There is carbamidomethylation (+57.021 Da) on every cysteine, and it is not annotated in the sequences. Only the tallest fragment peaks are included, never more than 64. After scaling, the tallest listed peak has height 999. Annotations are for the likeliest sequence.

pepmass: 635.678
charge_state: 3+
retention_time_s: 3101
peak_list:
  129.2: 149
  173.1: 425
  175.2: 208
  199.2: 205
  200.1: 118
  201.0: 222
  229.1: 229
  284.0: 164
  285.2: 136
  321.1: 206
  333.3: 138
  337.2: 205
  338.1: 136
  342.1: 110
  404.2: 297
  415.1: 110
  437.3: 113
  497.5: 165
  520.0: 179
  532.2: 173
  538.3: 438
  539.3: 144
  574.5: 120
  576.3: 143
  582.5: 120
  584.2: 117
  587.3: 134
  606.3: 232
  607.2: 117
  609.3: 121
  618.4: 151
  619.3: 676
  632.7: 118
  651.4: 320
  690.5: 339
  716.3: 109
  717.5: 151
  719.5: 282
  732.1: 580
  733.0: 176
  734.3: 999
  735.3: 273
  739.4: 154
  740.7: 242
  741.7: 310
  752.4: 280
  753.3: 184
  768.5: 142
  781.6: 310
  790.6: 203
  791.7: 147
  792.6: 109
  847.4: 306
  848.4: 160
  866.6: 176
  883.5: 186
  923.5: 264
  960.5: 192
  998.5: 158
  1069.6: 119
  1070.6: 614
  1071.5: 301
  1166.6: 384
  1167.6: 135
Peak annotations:
* 175.2 = y1
* 437.3 = y3
* 538.3 = y4
* 651.4 = y5
* 752.4 = y6
* 883.5 = y7
* 998.5 = y8
* 1069.6 = y9
* 1166.6 = y10
* 229.1 = b2
* 342.1 = b3
* 739.4 = b7
* 201.0 = a2
* 539.3 = y4 isotope
* 1167.6 = y10 isotope
Best candidate: VELINGLPADMTITVYR, 99%
Mods: none
Formula: C85H141N21O26S
Monoisotopic mass: 1904.0077 Da
Share of listed intensity explained: 22%
Cleavages seen: 11 of 16
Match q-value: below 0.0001
Residues whose order the peaks leave open: V1-E2, I4-L7, V15-Y16

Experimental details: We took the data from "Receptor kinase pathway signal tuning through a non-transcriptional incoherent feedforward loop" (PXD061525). The sample is from Arabidopsis thaliana. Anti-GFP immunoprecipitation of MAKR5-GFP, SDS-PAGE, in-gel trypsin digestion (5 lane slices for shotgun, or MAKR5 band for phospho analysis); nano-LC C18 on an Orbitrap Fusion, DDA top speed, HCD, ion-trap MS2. Recorded for this sample: treatment: CLE45 peptide; material: roots; dose: 20 nM; time: 3 h treatment; extract: anti-GFP immunoprecipitate, gel lane 15-250 kDa. The enzyme used for digestion was trypsin. The spectra were recorded on Orbitrap Fusion. Expect fragment mass errors of up to 0.5 m/z.